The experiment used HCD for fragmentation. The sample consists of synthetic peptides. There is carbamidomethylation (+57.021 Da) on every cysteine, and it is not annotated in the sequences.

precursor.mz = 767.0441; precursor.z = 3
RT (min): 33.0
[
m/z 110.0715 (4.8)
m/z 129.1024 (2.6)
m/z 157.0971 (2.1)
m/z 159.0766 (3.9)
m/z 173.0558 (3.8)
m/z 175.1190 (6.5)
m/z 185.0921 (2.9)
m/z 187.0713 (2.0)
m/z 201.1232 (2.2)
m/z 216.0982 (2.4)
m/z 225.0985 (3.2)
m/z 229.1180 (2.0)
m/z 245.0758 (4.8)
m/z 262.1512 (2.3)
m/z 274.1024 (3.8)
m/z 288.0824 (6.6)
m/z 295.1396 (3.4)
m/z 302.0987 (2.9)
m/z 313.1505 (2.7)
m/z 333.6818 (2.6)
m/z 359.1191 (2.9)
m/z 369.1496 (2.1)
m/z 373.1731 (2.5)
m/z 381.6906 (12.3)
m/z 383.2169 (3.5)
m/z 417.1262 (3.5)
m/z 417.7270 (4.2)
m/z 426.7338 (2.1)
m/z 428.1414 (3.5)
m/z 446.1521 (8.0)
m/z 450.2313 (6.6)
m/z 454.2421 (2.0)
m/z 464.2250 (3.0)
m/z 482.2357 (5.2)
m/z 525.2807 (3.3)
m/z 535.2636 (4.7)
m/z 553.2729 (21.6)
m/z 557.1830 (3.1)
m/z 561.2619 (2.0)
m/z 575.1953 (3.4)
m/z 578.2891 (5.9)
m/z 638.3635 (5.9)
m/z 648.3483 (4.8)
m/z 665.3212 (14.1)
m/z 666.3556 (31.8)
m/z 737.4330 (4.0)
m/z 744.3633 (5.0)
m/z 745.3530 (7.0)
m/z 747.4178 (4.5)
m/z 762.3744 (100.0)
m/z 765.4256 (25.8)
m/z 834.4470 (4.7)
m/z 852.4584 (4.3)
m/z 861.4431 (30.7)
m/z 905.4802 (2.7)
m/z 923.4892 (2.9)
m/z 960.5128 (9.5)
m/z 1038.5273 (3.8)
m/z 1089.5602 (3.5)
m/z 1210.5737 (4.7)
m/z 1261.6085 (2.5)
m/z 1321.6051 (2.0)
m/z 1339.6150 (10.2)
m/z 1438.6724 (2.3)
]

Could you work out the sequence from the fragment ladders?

At charge 3+, a precursor m/z of 767.0441 gives a neutral mass of 2298.110 Da.

y series (read from the C-terminus; start 19.018, water plus a proton):
y1 175.1190: +156.1012 = R
y2 262.1512: +87.0322 = S
y4 450.2313: +188.0801 = a gap (could be G + M, or S + T, in either order)
y5 578.2891: +128.0578 = Q
y6 665.3212: +87.0321 = S
y7 762.3744: +97.0532 = P
y8 861.4431: +99.0687 = V
y9 960.5128: +99.0697 = V
y10 1089.5602: +129.0474 = E
y12 1261.6085: +172.0483 = a gap (could be D + G, in either order)
From the last y ion to the whole peptide (MH+): 1037.51 = an unassigned stretch

b ions, from the N-terminus, starting at a proton (1.007):
b2 225.0985: +224.0912 = a gap (could be H + S, in either order)
b4 369.1496: +144.0511 = a gap (could be G + S, in either order)
b5 482.2357: +113.0861 = L/I
b6 553.2729: +71.0372 = A
b7 666.3556: +113.0827 = L/I
b8 765.4256: +99.0700 = V
b9 852.4584: +87.0328 = S
b10 923.4892: +71.0308 = A
b11 1038.5273: +115.0381 = D
b13 1210.5737: +172.0464 = a gap (could be D + G, in either order)
b14 1339.6150: +129.0413 = E
b15 1438.6724: +99.0574 = V

These steps get as far as [224.0912 Da][144.0511 Da]LALVSAD[172.0464 Da]EVVPSQ[188.0801 Da]SR, leaving the gaps open. Leu and Ile weigh the same, so both are written L.

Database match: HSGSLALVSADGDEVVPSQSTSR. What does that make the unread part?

224.0912 = HS (calculated 224.091)
144.0511 = GS (calculated 144.053)
172.0464 = GD (calculated 172.048)
188.0801 = ST (calculated 188.080)
Total: 2298.109 Da calculated, 2298.110 Da from the precursor.

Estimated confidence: near certain, 99%
Marked peaks: y1 (175.1190) | y2 (262.1512) | y4 (450.2313) | y5 (578.2891) | y6 (665.3212) | y7 (762.3744) | y7^2 (381.6906) | y8 (861.4431) | y9 (960.5128) | y10 (1089.5602) | y12 (1261.6085) | b2 (225.0985) | b4 (369.1496) | b5 (482.2357) | b6 (553.2729) | b7 (666.3556) | b7^2 (333.6818) | b8 (765.4256) | b8^2 (383.2169) | b9 (852.4584) | b9^2 (426.7338) | b10 (923.4892) | b11 (1038.5273) | b13 (1210.5737) | b14 (1339.6150) | b15 (1438.6724) | y5-NH3 (561.2619) | y7-H2O (744.3633) | y7-NH3 (745.3530) | y7-NH3^2 (373.1731) | b5-H2O (464.2250) | b6-H2O (535.2636) | b7-H2O (648.3483) | b8-H2O (747.4178) | b9-H2O (834.4470) | b9-H2O^2 (417.7270) | b10-H2O (905.4802) | b14-H2O (1321.6051) | a5 (454.2421) | a6 (525.2807) | a7 (638.3635) | a8 (737.4330) | internal-PS-CO (157.0971) | internal-SA (159.0766) | internal-DG (173.0558) | internal-PS (185.0921) | internal-AD (187.0713) | internal-SL (201.1232) | internal-SQ (216.0982) | internal-EV (229.1180) | internal-DE (245.0758) | internal-SAD (274.1024) | internal-DGD (288.0824) | internal-PSQ-H2O (295.1396) | internal-GDE (302.0987) | internal-PSQ (313.1505) | internal-ADGD (359.1191) | internal-DGDE (417.1262) | immonium H (110.0715)